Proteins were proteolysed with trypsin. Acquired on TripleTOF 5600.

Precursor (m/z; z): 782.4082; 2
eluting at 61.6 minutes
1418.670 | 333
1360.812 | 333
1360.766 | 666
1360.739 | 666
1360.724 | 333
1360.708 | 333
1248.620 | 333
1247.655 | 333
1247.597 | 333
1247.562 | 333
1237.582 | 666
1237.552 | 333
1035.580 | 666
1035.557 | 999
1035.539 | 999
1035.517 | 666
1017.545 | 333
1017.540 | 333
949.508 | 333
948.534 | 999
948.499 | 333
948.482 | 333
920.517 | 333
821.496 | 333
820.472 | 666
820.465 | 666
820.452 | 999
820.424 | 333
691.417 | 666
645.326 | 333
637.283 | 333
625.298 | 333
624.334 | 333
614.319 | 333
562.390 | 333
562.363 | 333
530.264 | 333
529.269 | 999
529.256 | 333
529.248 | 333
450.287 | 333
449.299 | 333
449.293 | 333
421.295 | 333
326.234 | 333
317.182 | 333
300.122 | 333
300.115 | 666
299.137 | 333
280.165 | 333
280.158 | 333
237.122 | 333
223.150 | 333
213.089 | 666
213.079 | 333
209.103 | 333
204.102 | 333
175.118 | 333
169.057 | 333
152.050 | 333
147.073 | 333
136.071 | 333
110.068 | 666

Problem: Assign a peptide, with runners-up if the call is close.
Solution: VLVHIEEQSPDIGQ [99%]

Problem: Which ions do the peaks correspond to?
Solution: 204.102 y2; 317.182 y3; 449.293 b4; 529.256 y5; 562.363 b5; 691.417 b6; 820.452 b7; 920.517 a8; 948.499 b8; 949.508 b8 M+1; 1017.540 b9-H2O; 1035.539 b9; 1360.708 b12

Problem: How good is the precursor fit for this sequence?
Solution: Calculation gives m/z 782.4043, hence an error of +5.0 ppm.